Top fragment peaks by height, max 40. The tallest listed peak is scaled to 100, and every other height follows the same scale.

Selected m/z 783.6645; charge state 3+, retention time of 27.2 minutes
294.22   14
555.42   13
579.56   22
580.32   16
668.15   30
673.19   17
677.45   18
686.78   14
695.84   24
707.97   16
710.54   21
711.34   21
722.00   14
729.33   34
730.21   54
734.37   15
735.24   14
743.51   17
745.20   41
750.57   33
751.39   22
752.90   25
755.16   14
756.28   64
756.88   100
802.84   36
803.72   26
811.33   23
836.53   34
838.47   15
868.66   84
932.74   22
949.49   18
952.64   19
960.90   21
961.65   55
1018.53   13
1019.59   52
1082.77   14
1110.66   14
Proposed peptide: QGENGQMM(ox)SC(cam)TC(cam)LGNGKGEFK (prob. 85%); QGENGQM(ox)MSC(cam)TC(cam)LGNGKGEFK (prob. 15%)
Positional isomers that this scan does not fully resolve.
PTMs: oxidation on M8, carbamidomethylation on C10 and carbamidomethylation on C12
Calculated monoisotopic mass: 2347.9654 Da
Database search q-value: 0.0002
Source protein: Fibronectin (FN1, P02751)
Protein positions: 2358-2378
Taxon: Homo sapiens
Measured neutral mass: 2347.972 Da
Residues the ladder does not order: Q1-G2, E3-N4, S9-T11, G14-E19, F20-K21
Annotated peaks (top candidate): 294.22 -> y_2; 555.42 -> y_10^2; 579.56 -> y_15^3; 729.33 -> y_13^2; 745.20 -> b_7; 802.84 -> y_14^2; 836.53 -> y_8; 868.66 -> y_15^2; 932.74 -> y_16^2; 949.49 -> y_9; 960.90 -> y_17^2; 1019.59 -> b_19-18^2; 1082.77 -> y_19^2

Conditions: The sample originates from Homo sapiens. Recorded for this sample: material: blood plasma, immunodepleted of 14 abundant proteins. The proteins had been digested by trypsin. The measurements used LTQ Orbitrap Elite as the mass spectrometer and CID for fragmentation. Low-resolution MS/MS; allow 0.5 m/z on fragment masses.